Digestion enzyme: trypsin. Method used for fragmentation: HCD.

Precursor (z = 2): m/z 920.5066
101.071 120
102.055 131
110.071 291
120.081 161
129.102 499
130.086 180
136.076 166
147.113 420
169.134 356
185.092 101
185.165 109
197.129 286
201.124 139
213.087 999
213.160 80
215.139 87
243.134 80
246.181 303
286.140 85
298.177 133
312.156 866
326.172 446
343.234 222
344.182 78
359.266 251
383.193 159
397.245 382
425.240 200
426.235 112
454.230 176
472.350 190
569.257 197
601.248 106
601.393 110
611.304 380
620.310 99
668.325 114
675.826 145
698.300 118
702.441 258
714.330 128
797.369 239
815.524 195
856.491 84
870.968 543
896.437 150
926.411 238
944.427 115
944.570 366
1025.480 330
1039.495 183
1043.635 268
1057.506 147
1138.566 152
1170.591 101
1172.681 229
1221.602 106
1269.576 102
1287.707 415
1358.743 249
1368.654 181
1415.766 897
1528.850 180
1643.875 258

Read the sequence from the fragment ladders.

For precursor m/z 920.5066 and charge 2+: neutral mass 1838.999 Da.

y series read C-terminus first; origin at water plus a proton (19.018):
y1 147.113: +128.095 = K
y2 246.181: +99.068 = V
y3 359.266: +113.085 = L/I
y4 472.350: +113.084 = L/I
y5 601.393: +129.043 = E
y6 702.441: +101.048 = T
y7 815.524: +113.083 = L/I
y8 944.570: +129.046 = E
y9 1043.635: +99.065 = V
y10 1172.681: +129.046 = E
y11 1287.707: +115.026 = D
y12 1358.743: +71.036 = A
y13 1415.766: +57.023 = G
y14 1528.850: +113.084 = L/I
y15 1643.875: +115.025 = D
Between the last y ion and the whole peptide (MH+): 196.13 = tentatively P + V, order unknown

b ladder from the N-terminus, baseline proton = 1.007:
b2 197.129: +196.122 = tentatively P + V, order unknown
b3 312.156: +115.027 = D
b4 425.240: +113.084 = L/I
b(n) 668.325: +243.085 = tentatively D + Q, or E + N, or G + W, order unknown
b(n) 797.369: +129.044 = E
b(n) 896.437: +99.068 = V
b(n) 1025.480: +129.043 = E
b(n) 1138.566: +113.086 = L/I
b(n) 1368.654: +230.088 = tentatively E + T, order unknown

The steps fix [196.122]DLGADEVELTELLVK, where a mass stands for residues that they leave open. L is written for L/I.

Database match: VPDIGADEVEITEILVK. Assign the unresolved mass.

Gap 196.122 -> VP (196.121)
The peptide's calculated mass is 1838.988 Da.

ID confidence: 99%
Fragment annotation:
102.055 → imm E
129.102 → y1-H2O
130.086 → y1-NH3
147.113 → y1
169.134 → a2
185.092 → int(PD-CO)
185.165 → int(LV-CO)
197.129 → b2
213.087 → int(PD)
213.160 → int(LV)
215.139 → int(IT)
243.134 → int(EI)
246.181 → y2
286.140 → int(DIG)
312.156 → b3
326.172 → int(PDI)
344.182 → int(EIT)
359.266 → y3
383.193 → int(PDIG)
397.245 → a4
425.240 → b4
454.230 → int(PDIGA)
472.350 → y4
569.257 → int(PDIGAD)
601.393 → y5
668.325 → b7
702.441 → y6
797.369 → b8
815.524 → y7
870.968 → y16 2+
896.437 → b9
944.570 → y8
1025.480 → b10
1043.635 → y9
1138.566 → b11
1172.681 → y10
1221.602 → b12-H2O
1287.707 → y11
1358.743 → y12
1368.654 → b13
1415.766 → y13
1528.850 → y14
1643.875 → y15